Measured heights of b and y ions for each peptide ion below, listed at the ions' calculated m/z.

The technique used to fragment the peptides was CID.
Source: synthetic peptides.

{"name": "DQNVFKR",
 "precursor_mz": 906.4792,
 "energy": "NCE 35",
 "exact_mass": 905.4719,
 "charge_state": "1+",
 "mzs": [791.452, 732.367, 663.394, 604.273, 549.351, 457.204, 450.282, 358.136, 303.214],
 "intensities": [1.00, 0.01, 0.02, 0.02, 0.02, 0.04, 0.01, 0.02, 0.01],
 "annotation": ["y6", "b6", "y5", "b5", "y4", "b4", "y3", "b3", "y2"]}

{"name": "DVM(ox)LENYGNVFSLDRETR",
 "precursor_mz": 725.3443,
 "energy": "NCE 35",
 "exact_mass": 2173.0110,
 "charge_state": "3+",
 "mzs": [1298.572, 1293.655, 1236.633, 1151.504, 1122.590, 1052.435, 1029.999, 1023.522, 1000.457, 980.465, 949.933, 938.392, 906.947, 881.371, 876.453, 850.405, 789.421, 785.884, 718.308, 676.337, 647.331, 618.820, 604.265, 561.799, 561.310, 512.265, 475.222, 405.209, 395.214, 362.138, 281.159, 276.167, 215.103],
 "intensities": [0.01, 0.01, 0.01, 0.01, 0.01, 0.01, 0.01, 0.02, 0.01, 0.60, 0.06, 0.02, 1.00, 0.09, 0.02, 0.97, 0.01, 0.74, 0.05, 0.02, 0.39, 0.03, 0.17, 0.05, 0.05, 0.05, 0.11, 0.01, 0.02, 0.26, 0.02, 0.01, 0.01],
 "annotation": ["b11", "y11", "y10", "b10", "y9", "b9", "y17++", "y8", "b17++", "y16++", "b16++", "b8", "y15++", "b7", "y7", "y14++", "y6", "y13++", "b6", "y5", "y11++", "y10++", "b5", "y9++", "y4", "y8++", "b4", "y3", "y6++", "b3", "y4++", "y2", "b2"]}

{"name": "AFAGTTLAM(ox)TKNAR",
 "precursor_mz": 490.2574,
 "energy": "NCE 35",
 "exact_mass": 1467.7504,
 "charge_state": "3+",
 "mzs": [1122.594, 920.498, 880.423, 807.414, 736.377, 733.388, 699.364, 662.351, 647.827, 625.830, 612.308, 590.311, 589.342, 561.800, 555.287, 549.267, 511.277, 460.753, 448.219, 404.211, 368.692, 360.199, 347.171, 295.174, 290.150, 246.156, 244.651, 219.113, 180.603, 175.119],
 "intensities": [0.01, 0.01, 0.01, 0.01, 0.01, 0.01, 0.02, 0.01, 0.01, 1.00, 0.01, 0.26, 0.01, 0.08, 0.01, 0.01, 0.06, 0.04, 0.02, 0.03, 0.01, 0.01, 0.01, 0.01, 0.08, 0.01, 0.01, 0.25, 0.01, 0.01],
 "annotation": ["y10", "y8", "b9", "y7", "y6", "b8", "y13++", "b7", "b13++", "y12++", "b12++", "y11++", "y5", "y10++", "b11++", "b6", "y9++", "y8++", "b5", "y7++", "y6++", "y3", "b4", "y5++", "b3", "y2", "y4++", "b2", "y3++", "y1"]}

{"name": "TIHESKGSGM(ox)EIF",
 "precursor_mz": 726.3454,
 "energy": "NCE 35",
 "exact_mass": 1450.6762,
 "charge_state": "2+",
 "mzs": [1350.636, 1286.604, 1237.552, 1173.521, 1100.493, 1044.478, 971.450, 897.442, 884.418, 840.421, 756.323, 753.389, 699.302, 696.367, 675.822, 643.806, 619.280, 612.270, 587.264, 568.273, 555.248, 522.743, 486.229, 481.241, 449.225, 420.714, 408.213, 352.198, 279.170, 215.139],
 "intensities": [0.01, 0.01, 0.03, 0.03, 0.09, 0.04, 0.10, 0.02, 0.03, 0.04, 0.03, 0.02, 0.07, 0.09, 0.02, 1.00, 0.84, 0.20, 0.37, 0.04, 0.05, 0.08, 0.01, 0.08, 0.01, 0.01, 0.02, 0.07, 0.01, 0.01],
 "annotation": ["y12", "b12", "y11", "b11", "y10", "b10", "y9", "b9", "y8", "b8", "y7", "b7", "y6", "b6", "y12++", "b12++", "y11++", "y5", "b11++", "b5", "y4", "b10++", "y9++", "b4", "b9++", "b8++", "y3", "b3", "y2", "b2"]}

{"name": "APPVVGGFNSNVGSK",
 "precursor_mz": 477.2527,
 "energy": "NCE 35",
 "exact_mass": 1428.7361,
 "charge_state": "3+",
 "mzs": [1065.532, 1040.516, 966.464, 926.473, 909.442, 852.421, 839.441, 725.398, 705.353, 679.857, 631.330, 591.310, 582.804, 578.330, 533.270, 521.308, 504.278, 483.736, 464.287, 455.225, 426.714, 390.235, 365.218, 353.180, 296.158, 291.166, 266.150, 252.642, 234.145, 195.621, 169.097, 147.113],
 "intensities": [0.01, 0.02, 0.01, 0.01, 0.01, 0.01, 0.03, 0.08, 0.07, 0.02, 1.00, 0.08, 0.02, 0.13, 0.04, 0.03, 0.04, 0.01, 0.22, 0.03, 0.03, 0.04, 0.07, 0.06, 0.02, 0.05, 0.01, 0.01, 0.01, 0.01, 0.09, 0.01],
 "annotation": ["y11", "b11", "y10", "b10", "y9", "y8", "b9", "b8", "y7", "y14++", "y13++", "y6", "y12++", "b7", "y11++", "b6", "y5", "y10++", "b5", "y9++", "y8++", "y4", "b4", "y7++", "y6++", "y3", "b3", "y5++", "y2", "y4++", "b2", "y1"]}

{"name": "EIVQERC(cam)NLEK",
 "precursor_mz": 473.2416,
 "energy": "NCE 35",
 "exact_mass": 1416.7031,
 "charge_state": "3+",
 "mzs": [1142.562, 819.414, 755.405, 663.313, 644.838, 636.306, 599.304, 588.296, 538.761, 515.243, 503.282, 474.732, 458.221, 410.211, 389.239, 378.206, 342.202, 332.160, 276.155, 252.145, 243.134, 195.123, 147.113],
 "intensities": [0.01, 0.01, 0.01, 0.02, 0.01, 0.01, 0.01, 0.14, 1.00, 0.01, 0.01, 0.11, 0.01, 0.13, 0.01, 0.01, 0.01, 0.01, 0.01, 0.01, 0.01, 0.01, 0.02],
 "annotation": ["b9", "y6", "b6", "y5", "y10++", "b10++", "b5", "y9++", "y8++", "b8++", "y4", "y7++", "b7++", "y6++", "y3", "b6++", "b3", "y5++", "y2", "y4++", "b2", "y3++", "y1"]}

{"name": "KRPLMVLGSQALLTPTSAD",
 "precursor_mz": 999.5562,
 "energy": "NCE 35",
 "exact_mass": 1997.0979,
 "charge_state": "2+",
 "mzs": [982.587, 935.509, 933.037, 897.519, 895.555, 888.467, 854.003, 838.533, 817.430, 803.479, 754.953, 725.449, 704.429, 704.346, 647.887, 626.381, 591.345, 591.262, 495.340, 491.797, 490.214, 393.162, 382.256, 292.114, 285.203],
 "intensities": [0.13, 0.09, 1.00, 0.29, 0.09, 0.24, 0.25, 0.31, 0.11, 0.06, 0.40, 0.15, 0.21, 0.21, 0.05, 0.09, 0.53, 0.53, 0.02, 0.01, 0.94, 0.03, 0.01, 0.01, 0.02],
 "annotation": ["b9", "y18++", "b18++", "b17++", "b8", "y9", "b16++", "b7", "y8", "b15++", "b14++", "b6", "b13++", "y7", "b12++", "b5", "b11++", "y6", "b4", "b9++", "y5", "y4", "b3", "y3", "b2"]}

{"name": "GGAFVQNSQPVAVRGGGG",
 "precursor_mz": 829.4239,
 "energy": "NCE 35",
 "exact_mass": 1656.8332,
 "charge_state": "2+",
 "mzs": [1472.760, 1411.744, 1325.692, 1255.643, 1226.624, 1156.575, 1098.565, 1085.537, 986.469, 984.522, 897.490, 889.416, 791.908, 772.402, 769.432, 763.397, 761.358, 736.884, 734.886, 706.376, 674.326, 672.379, 663.350, 613.815, 573.310, 560.283, 502.273, 449.249, 432.224, 403.205, 385.219, 333.156, 247.104],
 "intensities": [0.01, 0.01, 0.04, 0.23, 0.20, 0.12, 0.21, 0.18, 0.01, 0.16, 0.13, 0.26, 0.06, 0.02, 1.00, 0.07, 0.05, 0.05, 0.03, 0.08, 0.03, 0.02, 0.04, 0.03, 0.39, 0.04, 0.20, 0.01, 0.07, 0.29, 0.01, 0.02, 0.01],
 "annotation": ["y15", "b14", "y14", "b13", "y13", "b12", "y12", "b11", "b10", "y11", "y10", "b9", "b17++", "y16++", "y9", "b16++", "b8", "y15++", "b15++", "b14++", "b7", "y8", "y14++", "y13++", "y7", "b6", "y6", "y10++", "b5", "y5", "y9++", "b4", "y4"]}